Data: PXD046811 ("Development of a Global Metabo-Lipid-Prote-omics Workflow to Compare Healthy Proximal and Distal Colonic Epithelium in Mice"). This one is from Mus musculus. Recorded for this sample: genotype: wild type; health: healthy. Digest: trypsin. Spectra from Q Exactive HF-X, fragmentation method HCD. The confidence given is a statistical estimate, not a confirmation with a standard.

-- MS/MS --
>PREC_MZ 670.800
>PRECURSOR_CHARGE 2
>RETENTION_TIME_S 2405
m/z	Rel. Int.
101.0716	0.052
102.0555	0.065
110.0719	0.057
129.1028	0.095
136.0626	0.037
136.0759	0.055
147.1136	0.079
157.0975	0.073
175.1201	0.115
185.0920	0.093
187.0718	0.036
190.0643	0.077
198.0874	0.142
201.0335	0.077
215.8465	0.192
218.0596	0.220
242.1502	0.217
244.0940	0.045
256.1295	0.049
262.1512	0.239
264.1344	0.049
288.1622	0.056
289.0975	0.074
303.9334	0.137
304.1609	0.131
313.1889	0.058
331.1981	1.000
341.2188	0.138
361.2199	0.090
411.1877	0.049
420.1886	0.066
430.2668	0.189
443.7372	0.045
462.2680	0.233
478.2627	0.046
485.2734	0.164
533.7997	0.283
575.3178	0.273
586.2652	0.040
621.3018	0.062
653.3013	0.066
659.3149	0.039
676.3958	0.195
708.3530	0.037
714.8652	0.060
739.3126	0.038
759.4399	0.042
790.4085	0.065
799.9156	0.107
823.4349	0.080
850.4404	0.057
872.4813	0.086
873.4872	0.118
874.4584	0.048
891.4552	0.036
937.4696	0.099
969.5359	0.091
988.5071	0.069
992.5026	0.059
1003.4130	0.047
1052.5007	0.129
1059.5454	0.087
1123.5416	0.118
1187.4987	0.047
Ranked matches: {"GC[+57.0215]ADNM[+15.9949]TLTVSR": "99%"}
Matched intensity: 27%
Bond coverage: 9 of 11
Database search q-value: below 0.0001
Neutral mass: 1339.585 Da
Stretches of unproven order: G1-C2, T7-L8
Marked peaks: 175.1201 y1, 190.0643 a2, 218.0596 b2, 262.1512 y2, 289.0975 b3, 361.2199 y3, 462.2680 y4, 676.3958 y6, 759.4399 y7-CH4SO, 823.4349 y7, 937.4696 y8, 988.5071 y9-CH4SO, 1052.5007 y9, 1059.5454 y10-CH4SO, 1123.5416 y10